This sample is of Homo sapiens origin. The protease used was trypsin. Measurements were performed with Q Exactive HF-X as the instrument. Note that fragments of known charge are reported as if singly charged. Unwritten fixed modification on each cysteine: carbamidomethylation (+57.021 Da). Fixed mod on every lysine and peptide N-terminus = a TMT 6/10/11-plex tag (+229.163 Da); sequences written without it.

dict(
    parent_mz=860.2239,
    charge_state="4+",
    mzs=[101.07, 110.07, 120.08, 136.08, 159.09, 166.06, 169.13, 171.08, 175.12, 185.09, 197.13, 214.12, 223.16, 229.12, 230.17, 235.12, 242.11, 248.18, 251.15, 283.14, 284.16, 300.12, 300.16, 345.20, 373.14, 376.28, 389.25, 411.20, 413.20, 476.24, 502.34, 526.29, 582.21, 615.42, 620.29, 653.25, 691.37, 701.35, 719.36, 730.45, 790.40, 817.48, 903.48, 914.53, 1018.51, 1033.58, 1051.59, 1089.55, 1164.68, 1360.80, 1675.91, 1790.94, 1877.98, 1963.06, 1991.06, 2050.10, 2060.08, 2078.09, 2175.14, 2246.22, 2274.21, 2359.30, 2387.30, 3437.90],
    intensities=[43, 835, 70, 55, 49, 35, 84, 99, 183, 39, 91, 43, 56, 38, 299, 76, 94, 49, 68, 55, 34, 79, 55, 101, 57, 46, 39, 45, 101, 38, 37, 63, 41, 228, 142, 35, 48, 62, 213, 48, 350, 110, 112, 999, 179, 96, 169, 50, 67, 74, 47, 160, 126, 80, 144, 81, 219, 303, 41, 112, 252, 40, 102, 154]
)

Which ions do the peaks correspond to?
y1 +R = 175.12 | y3 +LT = 389.25 | y4 +I = 502.34 | y5 +L = 615.42 | y6 +D = 730.45 | y7 +S = 817.48 | y8 +P = 914.53 | y9 +H = 1051.59 | y10 +L = 1164.68 | y12 +PV = 1360.80 | b1 +D = 345.20 | b2 +M = 476.24 | b4 +GS = 620.29 | b5 +V = 719.36 | b6 +A = 790.40 | b7 +L = 903.48 | b8 +D = 1018.51 | b9 +A = 1089.55 | b13 = 1675.91 | b14 +D = 1790.94 | b15 +S = 1877.98 | b16 +L = 1991.06 | b17 +S = 2078.09 | b18 +P = 2175.14 | b19 +V = 2274.21 | b20 +L = 2387.30 | y9-18 = 1033.58 | b5-18 = 701.35 | b17-18 = 2060.08 | a5 = 691.37 | a16 = 1963.06 | a17 = 2050.10 | a19 = 2246.22 | a20 = 2359.30 | precursor = 3437.90 | internal-PV-28 = 169.13 | internal-SP = 185.09 | internal-PV = 197.13 | internal-LH-28 = 223.16 | internal-LD = 229.12 | internal-HP = 235.12 | internal-LH = 251.15 | internal-SPV = 284.16 | internal-PSD = 300.12 | internal-ALD = 300.16 | internal-PSDL = 413.20 | internal-PSDLI = 526.29 | imm(H) = 110.07 | tag ion = 230.17

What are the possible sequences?
DMGSVALDAGTAKDSLSPVLHPSDLILTR
How sure: almost certain, 99%

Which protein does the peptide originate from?
GPN-loop GTPase 1 (GPN1, Q9HCN4), residues 298 to 326.

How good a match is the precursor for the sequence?
Calculation gives m/z 860.2233, hence an error of +0.7 ppm.